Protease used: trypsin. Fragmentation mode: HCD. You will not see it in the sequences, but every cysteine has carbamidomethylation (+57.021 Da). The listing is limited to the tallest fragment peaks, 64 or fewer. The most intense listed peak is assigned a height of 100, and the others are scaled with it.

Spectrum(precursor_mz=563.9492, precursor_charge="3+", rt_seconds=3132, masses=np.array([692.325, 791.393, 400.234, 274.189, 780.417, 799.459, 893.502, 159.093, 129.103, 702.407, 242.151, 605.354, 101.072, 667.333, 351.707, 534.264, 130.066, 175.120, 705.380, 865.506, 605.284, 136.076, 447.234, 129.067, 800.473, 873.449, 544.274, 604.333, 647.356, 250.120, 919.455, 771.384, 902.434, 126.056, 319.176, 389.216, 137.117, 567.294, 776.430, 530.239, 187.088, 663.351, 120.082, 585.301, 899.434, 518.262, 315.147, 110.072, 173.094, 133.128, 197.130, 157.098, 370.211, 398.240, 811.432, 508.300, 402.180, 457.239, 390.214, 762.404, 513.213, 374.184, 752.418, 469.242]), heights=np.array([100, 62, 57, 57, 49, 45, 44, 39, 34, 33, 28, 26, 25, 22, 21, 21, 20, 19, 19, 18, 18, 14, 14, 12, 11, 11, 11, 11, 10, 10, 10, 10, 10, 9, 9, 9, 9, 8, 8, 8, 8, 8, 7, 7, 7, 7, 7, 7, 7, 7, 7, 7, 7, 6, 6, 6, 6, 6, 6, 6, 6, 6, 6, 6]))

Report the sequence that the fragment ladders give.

Charge 3+ and m/z 563.9492 put the neutral mass of the precursor at 1688.826 Da.

The y ions, taken from the C-terminus, build up from water plus a proton (19.018):
y1 175.120: +156.102 = R
y2 274.189: +99.069 = V
y3 389.216: +115.027 = D
y4 518.262: +129.046 = E
y6 692.325: +174.063 = possibly S + S
y7 791.393: +99.068 = V
y8 919.455: +128.062 = Q
The last y ion falls 770.38 short of MH+, which corresponds to a stretch that the mass alone does not identify

Beginning at a proton (1.007), read the b ions from the N-terminus:
b 129.067: +128.060 = possibly Q, or A + G
b 242.151: +113.084 = L/I
b 370.211: +128.060 = Q
b 585.301: +215.090 = possibly N + T, or Q + S
b 771.384: +186.083 = W
b 899.434: +128.050 = Q

So far the sequence reads (128.060 Da)LQ(215.090 Da)WQV(174.063 Da)EDVR, with masses in place of the unread parts. Read L as L or I.

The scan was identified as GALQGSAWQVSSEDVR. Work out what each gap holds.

GA accounts for the 128.060 gap (calc. 128.059).
GSA accounts for the 215.090 gap (calc. 215.091).
SS accounts for the 174.063 gap (calc. 174.064).
Peptide mass: 1688.812 Da (calculated).

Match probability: 99%
Explained peaks:
m/z 101.072: a2
m/z 129.067: b2
m/z 159.093: immonium W
m/z 175.120: y1
m/z 242.151: b3
m/z 274.189: y2
m/z 370.211: b4
m/z 389.216: y3
m/z 402.180: internal GSAW
m/z 518.262: y4
m/z 567.294: b7-H2O
m/z 585.301: b7
m/z 692.325: y6
m/z 771.384: b8
m/z 791.393: y7
m/z 899.434: b9
m/z 902.434: y8-NH3
m/z 919.455: y8